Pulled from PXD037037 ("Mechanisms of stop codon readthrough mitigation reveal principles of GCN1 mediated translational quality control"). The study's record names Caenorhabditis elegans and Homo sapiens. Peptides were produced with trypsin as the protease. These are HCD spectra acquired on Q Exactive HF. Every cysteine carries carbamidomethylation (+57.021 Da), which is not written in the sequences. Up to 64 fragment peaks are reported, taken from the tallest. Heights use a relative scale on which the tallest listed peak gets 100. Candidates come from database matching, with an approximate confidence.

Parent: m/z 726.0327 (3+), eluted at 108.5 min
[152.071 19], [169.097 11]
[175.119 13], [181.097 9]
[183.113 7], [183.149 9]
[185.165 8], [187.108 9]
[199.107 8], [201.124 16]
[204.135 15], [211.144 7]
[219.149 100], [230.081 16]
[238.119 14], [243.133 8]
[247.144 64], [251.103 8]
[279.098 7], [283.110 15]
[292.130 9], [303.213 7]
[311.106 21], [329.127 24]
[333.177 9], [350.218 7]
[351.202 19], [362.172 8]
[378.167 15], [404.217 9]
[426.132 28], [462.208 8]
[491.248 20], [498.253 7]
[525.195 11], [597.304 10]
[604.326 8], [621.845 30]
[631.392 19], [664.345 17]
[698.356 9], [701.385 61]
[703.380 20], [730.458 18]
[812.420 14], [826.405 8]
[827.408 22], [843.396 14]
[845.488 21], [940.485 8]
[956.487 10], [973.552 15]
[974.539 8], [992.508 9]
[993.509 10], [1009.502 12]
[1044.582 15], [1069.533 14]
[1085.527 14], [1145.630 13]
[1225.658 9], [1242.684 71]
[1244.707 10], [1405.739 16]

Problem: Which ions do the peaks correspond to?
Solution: 303.213 y2+ +RK, 631.392 y5+ +TNI, 730.458 y6+ +V, 845.488 y7+ +D, 973.552 y8+ +Q, 1044.582 y9+ +A, 1145.630 y10+ +T, 1242.684 y11+ +P, 621.845 y11++, 1405.739 y12+ +Y, 703.380 y12++, 247.144 b2+ +VF, 1225.658 y11-NH3+, 219.149 a2+, 362.172 FVD internal, 378.167 VDY internal, 426.132 DYM[Oxidation] internal

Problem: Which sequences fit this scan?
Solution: VFVDYM[Oxidation]YPTAQDVTNIRK
How sure: confident

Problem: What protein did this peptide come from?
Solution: Peptidase_M13_N domain-containing protein (nep-17, O45569, Caenorhabditis elegans), residues 1246 to 1263.

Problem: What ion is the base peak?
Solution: m/z 219.149: a2+, the first 2 residues (VF), charge 1+, minus CO.

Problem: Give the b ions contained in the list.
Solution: b2.

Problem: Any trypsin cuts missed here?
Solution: It contains 1, located after R17.